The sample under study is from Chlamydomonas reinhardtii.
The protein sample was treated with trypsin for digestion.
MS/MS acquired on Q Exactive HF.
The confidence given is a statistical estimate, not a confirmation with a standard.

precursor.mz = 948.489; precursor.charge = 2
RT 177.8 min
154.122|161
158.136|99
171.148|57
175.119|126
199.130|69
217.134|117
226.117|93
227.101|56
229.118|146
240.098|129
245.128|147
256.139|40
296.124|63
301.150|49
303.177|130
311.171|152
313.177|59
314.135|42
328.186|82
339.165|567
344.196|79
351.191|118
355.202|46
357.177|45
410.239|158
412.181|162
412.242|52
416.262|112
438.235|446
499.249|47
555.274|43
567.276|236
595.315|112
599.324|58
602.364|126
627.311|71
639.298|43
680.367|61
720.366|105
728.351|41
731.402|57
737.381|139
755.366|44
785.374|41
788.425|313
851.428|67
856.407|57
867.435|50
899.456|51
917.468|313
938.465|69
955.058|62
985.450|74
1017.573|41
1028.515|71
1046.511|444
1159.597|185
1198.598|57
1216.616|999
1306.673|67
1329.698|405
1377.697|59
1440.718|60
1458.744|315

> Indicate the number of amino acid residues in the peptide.
The peptide is 18 residues long.

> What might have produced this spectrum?
[Gln->pyro-Glu]-QQVVELGLEEGESVLGAR
Match confidence: high
Runners-up: -

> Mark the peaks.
{"y1": 175.119, "internal VE": 229.118, "b2": 240.098, "y3": 303.177, "a3": 311.171, "internal VVE": 328.186, "b3": 339.165, "a4": 410.239, "y4": 416.262, "b4": 438.235, "b5": 567.276, "y6": 602.364, "b6": 680.367, "y7": 731.402, "b7": 737.381, "y8": 788.425, "y9-H2O": 899.456, "y9": 917.468, "y10": 1046.511, "y11": 1159.597, "y12-H2O": 1198.598, "y12": 1216.616, "y13": 1329.698, "y14": 1458.744}